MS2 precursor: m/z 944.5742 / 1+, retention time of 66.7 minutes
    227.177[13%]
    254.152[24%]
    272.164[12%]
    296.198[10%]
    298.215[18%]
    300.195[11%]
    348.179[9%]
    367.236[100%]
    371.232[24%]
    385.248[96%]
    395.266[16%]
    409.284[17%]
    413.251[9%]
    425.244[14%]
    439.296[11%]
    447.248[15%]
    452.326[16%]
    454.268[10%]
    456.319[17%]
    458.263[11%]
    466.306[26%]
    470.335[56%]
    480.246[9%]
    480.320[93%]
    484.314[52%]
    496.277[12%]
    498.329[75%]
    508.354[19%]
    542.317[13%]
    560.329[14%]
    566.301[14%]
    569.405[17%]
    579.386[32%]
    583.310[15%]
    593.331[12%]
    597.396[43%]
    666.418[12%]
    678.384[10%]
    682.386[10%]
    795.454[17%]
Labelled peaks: 227.177 = b2; 254.152 = internal LAS-H2O; 272.164 = internal LAS; 298.215 = b3; 300.195 = internal SIV; 348.179 = y3; 367.236 = b4-H2O; 371.232 = internal ASIV; 385.248 = b4; 447.248 = y4; 470.335 = a5; 480.320 = b5-H2O; 498.329 = b5; 542.317 = y5-H2O; 560.329 = y5; 569.405 = a6; 579.386 = b6-H2O; 597.396 = b6; 666.418 = b7-H2O
Shortlist: {"LLASIVSEL": "highly likely, 95%"}
Modified residues: none
Elemental formula: C43H77N9O14
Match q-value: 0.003
Protein match: E3 ubiquitin-protein ligase MYCBP2 (MYCBP2, O75592)
Taxon: Homo sapiens
Stretches of unproven order: S7-L9

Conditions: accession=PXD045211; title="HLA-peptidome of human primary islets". Species: Homo sapiens. Islets lysed by bead beating in IGEPAL buffer; HLA-I complexes immunoprecipitated with W6/32 beads, peptides acid-eluted, 5 kDa filtered, C18 cleaned; nanoElute Aurora C18 60 min gradient on timsTOF SCP, DDA-PASEF. The sample: material: pancreatic islets; clinical group: non-diabetic donor; treatment: none (untreated); extract: HLA class I-bound peptides (W6/32 immunoprecipitation). Prep note: protease digestion skipped. Which instrument? timsTOF SCP.